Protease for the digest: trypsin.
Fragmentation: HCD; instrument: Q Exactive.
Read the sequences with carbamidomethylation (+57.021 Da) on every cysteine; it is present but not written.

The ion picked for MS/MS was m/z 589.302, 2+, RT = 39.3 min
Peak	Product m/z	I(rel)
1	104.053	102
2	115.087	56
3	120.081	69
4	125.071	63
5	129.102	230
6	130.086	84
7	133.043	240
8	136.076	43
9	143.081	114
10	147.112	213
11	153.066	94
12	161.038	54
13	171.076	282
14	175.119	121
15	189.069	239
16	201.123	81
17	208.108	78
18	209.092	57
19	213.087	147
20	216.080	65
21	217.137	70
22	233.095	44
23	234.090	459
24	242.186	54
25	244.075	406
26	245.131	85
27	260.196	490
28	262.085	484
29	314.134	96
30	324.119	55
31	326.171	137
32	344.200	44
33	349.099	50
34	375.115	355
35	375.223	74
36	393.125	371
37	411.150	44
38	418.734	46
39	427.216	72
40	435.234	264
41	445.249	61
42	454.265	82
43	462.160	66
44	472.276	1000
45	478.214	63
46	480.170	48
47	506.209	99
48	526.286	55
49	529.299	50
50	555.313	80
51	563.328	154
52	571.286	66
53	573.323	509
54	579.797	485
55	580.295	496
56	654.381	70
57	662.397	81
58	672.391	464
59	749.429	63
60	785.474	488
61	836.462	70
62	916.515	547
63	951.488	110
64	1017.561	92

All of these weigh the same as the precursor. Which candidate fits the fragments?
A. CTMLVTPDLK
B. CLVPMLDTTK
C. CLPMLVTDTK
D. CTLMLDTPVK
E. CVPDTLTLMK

Result: A, CTMLVTPDLK.

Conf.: high
Identified fragments: 147.11 (y1), 260.20 (y2), 375.22 (y3), 472.28 (y4), 573.32 (y5), 672.39 (y6), 785.47 (y7), 916.52 (y8), 1017.56 (y9), 262.09 (b2), 393.13 (b3), 506.21 (b4), 129.10 (y1-H2O), 130.09 (y1-NH3), 242.19 (y2-H2O), 454.27 (y4-H2O), 555.31 (y5-H2O), 654.38 (y6-H2O), 244.08 (b2-H2O), 375.12 (b3-H2O), 133.04 (a1), 234.09 (a2), 478.21 (a4), 580.30 (p-H2O 2+), 201.12 (int VT), 213.09 (int PD), 217.14 (int ML-CO), 233.10 (int TM), 245.13 (int ML), 314.13 (int TPD), 326.17 (int PDL), 344.20 (int MLV), 427.22 (int TPDL), 445.25 (int TMLV), 104.05 (immonium M)